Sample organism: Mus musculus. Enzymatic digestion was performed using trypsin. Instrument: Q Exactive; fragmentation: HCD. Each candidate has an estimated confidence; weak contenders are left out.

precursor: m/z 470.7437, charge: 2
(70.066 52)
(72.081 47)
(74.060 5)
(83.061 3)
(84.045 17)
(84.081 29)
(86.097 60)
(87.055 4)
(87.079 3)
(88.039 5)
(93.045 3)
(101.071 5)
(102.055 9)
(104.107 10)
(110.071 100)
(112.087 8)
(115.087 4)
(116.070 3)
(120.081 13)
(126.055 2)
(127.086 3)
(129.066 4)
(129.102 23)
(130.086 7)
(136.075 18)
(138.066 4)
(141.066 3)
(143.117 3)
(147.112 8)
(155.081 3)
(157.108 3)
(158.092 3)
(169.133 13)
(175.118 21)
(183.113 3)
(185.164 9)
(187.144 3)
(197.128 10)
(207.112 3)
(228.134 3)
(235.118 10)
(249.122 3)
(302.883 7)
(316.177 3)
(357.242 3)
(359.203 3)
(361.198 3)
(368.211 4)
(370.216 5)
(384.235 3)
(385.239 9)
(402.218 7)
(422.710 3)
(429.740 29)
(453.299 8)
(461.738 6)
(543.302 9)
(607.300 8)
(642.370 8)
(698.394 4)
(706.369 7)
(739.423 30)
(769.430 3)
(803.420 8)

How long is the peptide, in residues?
The peptide is 7 residues long.

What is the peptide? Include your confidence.
HPVVM(ox)WR (confidence 0.99)

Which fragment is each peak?
70.07	Imm-P
72.08	Imm-V
110.07	Imm-H
112.09	Imm-R-17
157.11	y(1)-18
158.09	y(1)-17
175.12	y(1)
235.12	b(2)
316.18	b(3)-18
361.20	y(2)
370.22	y(6)-64^2
402.22	y(6)^2
461.74	prec-18^2
543.30	y(4)-64
607.30	y(4)
642.37	y(5)-64
706.37	y(5)
739.42	y(6)-64
803.42	y(6)

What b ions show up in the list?
b2.

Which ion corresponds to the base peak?
The ion Imm-H gives the peak at m/z 110.071; it corresponds to the immonium ion of histidine.

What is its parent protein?
Catenin alpha-3 (Ctnna3, Q65CL1), residues 843 to 849.